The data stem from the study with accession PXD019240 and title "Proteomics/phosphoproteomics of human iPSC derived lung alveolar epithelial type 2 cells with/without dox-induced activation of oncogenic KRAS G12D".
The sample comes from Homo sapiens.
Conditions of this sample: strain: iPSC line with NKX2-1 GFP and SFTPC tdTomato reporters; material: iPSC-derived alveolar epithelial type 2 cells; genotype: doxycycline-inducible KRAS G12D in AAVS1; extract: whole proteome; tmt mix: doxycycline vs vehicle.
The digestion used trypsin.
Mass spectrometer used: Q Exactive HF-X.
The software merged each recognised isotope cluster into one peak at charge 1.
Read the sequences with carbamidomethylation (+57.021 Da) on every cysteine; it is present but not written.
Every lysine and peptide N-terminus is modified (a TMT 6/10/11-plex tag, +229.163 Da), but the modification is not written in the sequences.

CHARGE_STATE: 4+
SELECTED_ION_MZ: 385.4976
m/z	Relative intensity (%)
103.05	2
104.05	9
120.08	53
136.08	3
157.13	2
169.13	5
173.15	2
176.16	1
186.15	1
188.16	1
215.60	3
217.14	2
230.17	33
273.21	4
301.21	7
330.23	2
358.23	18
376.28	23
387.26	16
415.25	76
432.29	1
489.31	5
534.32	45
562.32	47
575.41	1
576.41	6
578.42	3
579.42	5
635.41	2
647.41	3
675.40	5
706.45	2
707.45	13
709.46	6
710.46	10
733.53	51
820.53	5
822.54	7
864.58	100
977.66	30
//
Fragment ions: 376.28 is y1 +K, 733.53 is y2 +K, 864.58 is y3 +M, 977.66 is y4 +L, 301.21 is b1 +A, 358.23 is b2 +G, 415.25 is b3 +G, 562.32 is b4 +F, 675.40 is b5 +L, 273.21 is a1, 330.23 is a2, 387.26 is a3, 534.32 is a4, 647.41 is a5, 489.31 is int MK, 104.05 is Imm-M, 120.08 is Imm-F, 230.17 is intact tag
Proposed peptide: AGGFLMKK
Confidence: very strong
Other contenders: none
Mods: only the fixed ones
Chemical formula: C63[13C]12H126N13[15N]3O15S
Calculated mass: 1537.9623 Da
Error: -0.6 ppm
Bond coverage: 7 of 7
From protein: Phosphoglycerate kinase 1 (PGK1, P00558)
Protein's organism: Homo sapiens
Measured neutral mass: 1537.961 Da
Residues whose order the peaks leave open: none